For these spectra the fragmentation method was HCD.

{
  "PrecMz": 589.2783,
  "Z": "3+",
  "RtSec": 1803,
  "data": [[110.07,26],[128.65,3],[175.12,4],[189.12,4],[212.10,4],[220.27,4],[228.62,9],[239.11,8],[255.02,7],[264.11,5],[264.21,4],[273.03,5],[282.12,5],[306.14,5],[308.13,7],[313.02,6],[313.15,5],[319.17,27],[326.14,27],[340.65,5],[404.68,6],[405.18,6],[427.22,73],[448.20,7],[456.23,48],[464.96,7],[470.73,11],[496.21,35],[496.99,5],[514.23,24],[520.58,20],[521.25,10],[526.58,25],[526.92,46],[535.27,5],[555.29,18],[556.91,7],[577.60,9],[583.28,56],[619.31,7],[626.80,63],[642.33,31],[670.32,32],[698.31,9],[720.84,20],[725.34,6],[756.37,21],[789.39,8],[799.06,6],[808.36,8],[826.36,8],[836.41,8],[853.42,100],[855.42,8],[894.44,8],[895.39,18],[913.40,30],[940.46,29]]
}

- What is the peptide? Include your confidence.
  - STHTSPSQSPNSVHGSR, 99%

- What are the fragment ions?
  - 110.07: imm(H)
- 175.12: y1
- 212.10: internal-PN
- 228.62: y4^2
- 239.11: internal-TH
- 264.11: internal-HGS-H2O
- 282.12: internal-HGS
- 306.14: b6^2
- 308.13: b3-H2O
- 313.15: internal-PSQ
- 319.17: y3
- 326.14: b3
- 340.65: b7-H2O^2
- 404.68: b8-H2O^2
- 427.22: y8^2
- 448.20: b9-H2O^2
- 456.23: y4
- 470.73: y9^2
- 496.21: b5-H2O
- 514.23: b5
- 526.58: y15^3
- 526.92: y15^3 M+1
- 555.29: y5
- 583.28: parent-H2O^3
- 626.80: y12^2
- 642.33: y6
- 670.32: y13^2
- 698.31: b7
- 720.84: y14^2
- 756.37: y7
- 789.39: y15^2
- 808.36: b8-H2O
- 826.36: b8
- 836.41: y8-NH3
- 853.42: y8
- 895.39: b9-H2O
- 913.40: b9
- 940.46: y9